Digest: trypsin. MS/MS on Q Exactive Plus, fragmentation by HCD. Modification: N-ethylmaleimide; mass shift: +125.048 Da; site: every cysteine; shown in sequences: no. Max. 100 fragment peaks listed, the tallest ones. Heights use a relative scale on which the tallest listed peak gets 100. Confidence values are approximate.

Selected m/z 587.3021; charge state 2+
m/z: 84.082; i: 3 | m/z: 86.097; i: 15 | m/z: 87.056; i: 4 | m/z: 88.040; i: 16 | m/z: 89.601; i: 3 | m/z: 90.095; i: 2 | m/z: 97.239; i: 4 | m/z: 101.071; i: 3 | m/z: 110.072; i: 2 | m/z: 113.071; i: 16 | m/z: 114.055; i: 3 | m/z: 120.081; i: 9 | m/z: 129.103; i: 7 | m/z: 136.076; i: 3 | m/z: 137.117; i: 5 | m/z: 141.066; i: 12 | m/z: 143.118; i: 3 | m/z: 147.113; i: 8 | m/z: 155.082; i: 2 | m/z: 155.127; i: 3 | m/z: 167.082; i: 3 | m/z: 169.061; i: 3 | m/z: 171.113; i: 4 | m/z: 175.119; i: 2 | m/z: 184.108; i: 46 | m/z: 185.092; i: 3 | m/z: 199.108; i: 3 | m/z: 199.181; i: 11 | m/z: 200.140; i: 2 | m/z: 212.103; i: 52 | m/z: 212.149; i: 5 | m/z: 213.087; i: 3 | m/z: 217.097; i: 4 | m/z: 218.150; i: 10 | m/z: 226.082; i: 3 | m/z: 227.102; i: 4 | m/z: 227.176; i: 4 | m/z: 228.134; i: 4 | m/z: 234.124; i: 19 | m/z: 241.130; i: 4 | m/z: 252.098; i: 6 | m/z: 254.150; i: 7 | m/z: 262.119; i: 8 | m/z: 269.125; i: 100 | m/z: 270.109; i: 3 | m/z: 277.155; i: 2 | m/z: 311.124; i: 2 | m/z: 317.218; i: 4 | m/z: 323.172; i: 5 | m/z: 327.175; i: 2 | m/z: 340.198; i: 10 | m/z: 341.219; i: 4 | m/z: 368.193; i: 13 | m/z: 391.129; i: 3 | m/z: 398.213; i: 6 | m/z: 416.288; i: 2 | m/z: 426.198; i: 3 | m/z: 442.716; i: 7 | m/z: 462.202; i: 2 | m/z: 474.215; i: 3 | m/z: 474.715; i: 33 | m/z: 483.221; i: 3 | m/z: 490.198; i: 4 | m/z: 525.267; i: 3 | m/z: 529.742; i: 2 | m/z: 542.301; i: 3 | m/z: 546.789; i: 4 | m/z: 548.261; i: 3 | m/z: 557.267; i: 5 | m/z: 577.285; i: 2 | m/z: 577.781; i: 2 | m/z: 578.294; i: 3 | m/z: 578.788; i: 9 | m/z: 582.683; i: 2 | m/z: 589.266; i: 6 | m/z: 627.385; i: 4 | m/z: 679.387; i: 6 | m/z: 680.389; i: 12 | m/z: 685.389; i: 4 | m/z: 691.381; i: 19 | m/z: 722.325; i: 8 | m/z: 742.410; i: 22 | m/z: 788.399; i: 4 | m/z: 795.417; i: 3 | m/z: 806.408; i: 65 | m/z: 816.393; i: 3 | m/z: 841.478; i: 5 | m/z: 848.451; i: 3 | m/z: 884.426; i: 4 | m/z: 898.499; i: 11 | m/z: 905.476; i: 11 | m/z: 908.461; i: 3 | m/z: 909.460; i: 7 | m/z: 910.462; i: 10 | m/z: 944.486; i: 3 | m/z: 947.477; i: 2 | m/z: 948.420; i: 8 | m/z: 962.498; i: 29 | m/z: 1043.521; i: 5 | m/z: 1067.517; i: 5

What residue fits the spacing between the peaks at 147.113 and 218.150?
The distance between the peaks is 71.037, which fits the residue mass of alanine (A), 71.037.

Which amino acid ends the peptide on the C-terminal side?
Lysine, K.

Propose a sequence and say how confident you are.
1. [+26.0157]-NAGVDGAM[+15.9949]VVAK: probable

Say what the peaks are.
84.082: Imm-K-17
87.056: Imm-N
88.040: Imm-D
113.071: a1
129.103: y1-18
141.066: b1
143.118: int VA-28
147.113: y1
171.113: int VA
184.108: a2
200.140: y2-18
212.103: b2
218.150: y2
228.134: int AGV
241.130: a3
252.098: b3-17
269.125: b3
317.218: y3
340.198: a4
368.193: b4
391.129: int DGAM[+15.9949]
416.288: y4
483.221: b5
578.294: precursor-18^2
578.788: precursor-17^2
627.385: y7-64
691.381: y7
742.410: y8-64
788.399: y8-18
806.408: y8
841.478: y9-64
898.499: y10-64
905.476: y9
944.486: y10-18
962.498: y10

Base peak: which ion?
m/z 269.125: b3, the first 3 residues (NAG), charge 1+.